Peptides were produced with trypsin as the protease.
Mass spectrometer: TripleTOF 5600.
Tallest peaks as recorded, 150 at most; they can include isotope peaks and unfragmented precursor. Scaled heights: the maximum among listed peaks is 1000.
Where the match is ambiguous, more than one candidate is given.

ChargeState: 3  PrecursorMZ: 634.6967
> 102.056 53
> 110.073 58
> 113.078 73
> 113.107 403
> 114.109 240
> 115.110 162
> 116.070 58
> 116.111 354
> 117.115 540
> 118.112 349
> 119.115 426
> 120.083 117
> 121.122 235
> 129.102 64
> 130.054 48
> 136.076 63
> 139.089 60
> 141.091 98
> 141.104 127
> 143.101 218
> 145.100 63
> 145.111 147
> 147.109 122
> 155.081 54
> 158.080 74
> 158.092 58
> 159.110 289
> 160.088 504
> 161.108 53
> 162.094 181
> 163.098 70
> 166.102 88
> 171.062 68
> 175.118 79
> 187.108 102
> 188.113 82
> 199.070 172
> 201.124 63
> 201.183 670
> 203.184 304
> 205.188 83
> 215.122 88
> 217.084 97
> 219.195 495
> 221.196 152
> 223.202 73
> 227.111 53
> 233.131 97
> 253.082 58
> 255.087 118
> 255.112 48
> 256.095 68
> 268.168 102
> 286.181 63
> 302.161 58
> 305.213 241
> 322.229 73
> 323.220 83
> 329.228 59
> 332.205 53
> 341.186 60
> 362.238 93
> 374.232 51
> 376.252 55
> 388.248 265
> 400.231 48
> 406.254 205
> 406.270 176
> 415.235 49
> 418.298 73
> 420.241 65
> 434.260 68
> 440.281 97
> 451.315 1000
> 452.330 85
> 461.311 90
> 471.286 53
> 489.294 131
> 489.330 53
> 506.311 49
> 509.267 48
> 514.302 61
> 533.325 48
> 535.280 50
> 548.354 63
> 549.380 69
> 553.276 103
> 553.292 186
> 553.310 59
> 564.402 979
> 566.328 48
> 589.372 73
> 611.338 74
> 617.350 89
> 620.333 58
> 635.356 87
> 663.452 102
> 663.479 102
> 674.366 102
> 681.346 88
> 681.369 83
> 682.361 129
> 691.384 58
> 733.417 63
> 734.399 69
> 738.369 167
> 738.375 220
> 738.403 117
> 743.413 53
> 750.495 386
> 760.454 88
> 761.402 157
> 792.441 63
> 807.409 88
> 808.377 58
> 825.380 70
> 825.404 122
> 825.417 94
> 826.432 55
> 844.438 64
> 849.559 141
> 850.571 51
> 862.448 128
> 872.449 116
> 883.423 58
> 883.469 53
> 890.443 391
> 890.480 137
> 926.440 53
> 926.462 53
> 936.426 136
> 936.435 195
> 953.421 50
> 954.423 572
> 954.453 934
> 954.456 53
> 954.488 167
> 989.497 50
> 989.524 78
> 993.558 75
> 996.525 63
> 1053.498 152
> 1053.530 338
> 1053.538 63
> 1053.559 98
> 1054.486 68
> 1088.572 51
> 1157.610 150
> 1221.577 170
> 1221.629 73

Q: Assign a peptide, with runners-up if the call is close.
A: (itraq8)-TM(ox)QGSEVVSVLK(itraq8)
Confidence: 0.99

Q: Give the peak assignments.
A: 451.32: y1+; 564.40: y2+; 954.45: b6+; 117.12: reporter; 119.12: reporter; 113.11: reporter; 890.44: b6-CH4SO+; 750.50: y4+; 116.11: reporter; 118.11: reporter; 1053.53: b7+; 305.21: whole tag; 114.11: reporter; 121.12: reporter; 738.38: b4+; 406.25: b1+; 936.44: b6-H2O+; 553.29: b2+; 115.11: reporter; 761.40: b5-CH4SO+; 849.56: y5+; 489.29: b2-CH4SO+; 825.40: b5+; 663.48: y3+; 617.35: b3-CH4SO+; 681.35: b3+; 807.41: b5-H2O+; 1221.63: b9-H2O+; 808.38: b5-NH3+; 102.06: imm(E); 535.28: b2-H2O+

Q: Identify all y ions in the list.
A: y1, y2, y3, y4 and y5.

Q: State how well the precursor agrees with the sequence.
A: The calculated m/z is 634.6991, so the error is -3.7 ppm.

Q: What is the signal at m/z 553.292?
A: m/z 553.292 is b2+: the first 2 residues (TM), charge 1+.

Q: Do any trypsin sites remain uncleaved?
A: No missed cleavages.